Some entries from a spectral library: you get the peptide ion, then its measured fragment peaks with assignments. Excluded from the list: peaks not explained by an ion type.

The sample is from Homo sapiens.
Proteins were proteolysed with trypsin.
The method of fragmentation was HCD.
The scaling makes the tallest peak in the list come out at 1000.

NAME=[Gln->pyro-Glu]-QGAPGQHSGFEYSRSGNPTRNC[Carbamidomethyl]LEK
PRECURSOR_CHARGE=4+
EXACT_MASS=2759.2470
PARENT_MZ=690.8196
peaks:
    [101.071,56] imm Q
    [102.055,102] imm E
    [110.071,196] imm H
    [120.081,97] imm F
    [129.102,338] y1-H2O
    [130.086,287] y1-NH3
    [147.113,372] y1
    [258.145,117] y2-H2O
    [276.156,72] y2
    [283.140,271] internal PGQ
    [394.172,63] b5
    [561.272,185] y14³⁺
    [631.047,933] y22⁴⁺
    [631.297,1000] a7
    [648.805,96] y23⁴⁺
    [653.307,66] y16³⁺
    [659.288,88] b7
    [672.317,134] y17³⁺
    [686.320,190] precursor-H2O⁴⁺
    [686.562,371] precursor-NH3⁴⁺
    [686.815,417] precursor-NH3⁴⁺ iso1
    [701.328,288] y18³⁺
    [747.015,520] y19³⁺
    [791.345,59] b22³⁺
    [808.710,108] y21³⁺
    [809.041,202] y21³⁺ iso1
    [829.045,100] b23³⁺
    [841.053,62] y22³⁺
    [841.396,136] y14²⁺
    [872.056,349] b24³⁺
    [905.924,62] y15²⁺
    [1051.487,122] y18²⁺
Certainty: near certain

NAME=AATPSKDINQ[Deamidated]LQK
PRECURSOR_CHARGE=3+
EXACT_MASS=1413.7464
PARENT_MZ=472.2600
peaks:
    [115.087,420] a2
    [129.103,1000] y1-H2O
    [130.087,268] y1-NH3
    [143.082,514] b2
    [147.113,462] y1
    [171.114,283] internal TP-CO
    [173.093,135] internal AT
    [181.098,90] internal TP-H2O
    [199.108,270] internal TP
    [216.135,148] a3
    [242.150,114] internal LQ
    [244.093,150] internal NQ[Deamidated]
    [244.130,262] b3
    [257.161,159] y2-H2O
    [258.145,371] y2-NH3
    [275.172,199] y2
    [286.140,120] internal TPS
    [313.187,102] internal PSK
    [357.177,99] internal INQ[Deamidated]
    [388.257,292] y3
    [391.217,334] y10³⁺
    [428.219,172] b5
    [466.254,110] precursor-H2O³⁺
    [494.281,142] y8²⁺
    [499.290,97] y4-H2O
    [517.300,213] y4
    [537.796,305] y9²⁺
    [556.311,91] b6
    [577.322,98] y10-H2O²⁺
    [577.814,112] y10-NH3²⁺
    [586.323,986] y10²⁺
    [631.342,271] y5
    [636.846,291] y11²⁺
    [744.428,136] y6
    [859.456,389] y7
    [987.554,126] y8
    [1074.586,180] y9
Certainty: very likely
Close rivals: AATPSKDIN[Deamidated]QLQK (long shot)

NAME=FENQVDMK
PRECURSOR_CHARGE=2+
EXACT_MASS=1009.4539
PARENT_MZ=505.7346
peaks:
    [120.081,557] imm F
    [129.103,41] y1-H2O
    [130.087,28] y1-NH3
    [147.113,100] y1
    [243.110,63] internal NQ
    [249.124,600] a2
    [260.144,19] y2-H2O
    [277.119,426] b2
    [278.153,334] y2
    [342.178,17] internal NQV
    [343.162,12] internal QVD
    [367.679,17] y6²⁺
    [391.162,60] b3
    [393.181,163] y3
    [432.199,14] y7²⁺
    [457.205,53] internal NQVD
    [492.250,128] y4
    [496.732,50] precursor-H2O²⁺
    [497.224,77] precursor-NH3²⁺
    [519.220,57] b4
    [601.262,17] b5-NH3
    [603.282,21] y5-NH3
    [618.290,39] b5
    [620.310,92] y5
    [715.307,13] b6-H2O
    [716.290,27] b6-NH3
    [717.323,84] y6-NH3
    [733.317,73] b6
    [734.352,1000] y6
    [845.383,54] y7-H2O
    [846.375,54] y7-NH3
    [863.395,264] y7
Certainty: near certain